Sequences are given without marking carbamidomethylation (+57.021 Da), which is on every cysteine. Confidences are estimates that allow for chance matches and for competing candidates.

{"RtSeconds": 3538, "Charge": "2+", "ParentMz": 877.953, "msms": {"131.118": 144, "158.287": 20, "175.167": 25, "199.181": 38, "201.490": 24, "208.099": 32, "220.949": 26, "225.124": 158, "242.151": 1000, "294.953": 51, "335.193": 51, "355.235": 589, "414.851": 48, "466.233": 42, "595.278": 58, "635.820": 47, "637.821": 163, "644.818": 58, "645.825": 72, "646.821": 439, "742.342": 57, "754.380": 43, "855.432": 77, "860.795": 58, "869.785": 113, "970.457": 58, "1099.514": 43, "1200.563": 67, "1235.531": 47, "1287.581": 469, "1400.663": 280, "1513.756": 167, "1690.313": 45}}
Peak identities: {"335.19": "y3", "466.23": "y4", "595.28": "y5", "742.34": "y6", "855.43": "y7", "970.46": "y8", "1099.51": "y9", "1200.56": "y10", "1287.58": "y11", "1400.66": "y12", "1513.76": "y13", "242.15": "b2", "355.24": "b3", "225.12": "b2-NH3"}
Best hit: LQLLSTEDLFEMTSK (confidence 0.99)
PTMs: none
Protein's organism: Homo sapiens
Residues whose order the peaks leave open: L1-Q2, T13-K15

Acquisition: Species sampled: Homo sapiens. These are HCD spectra.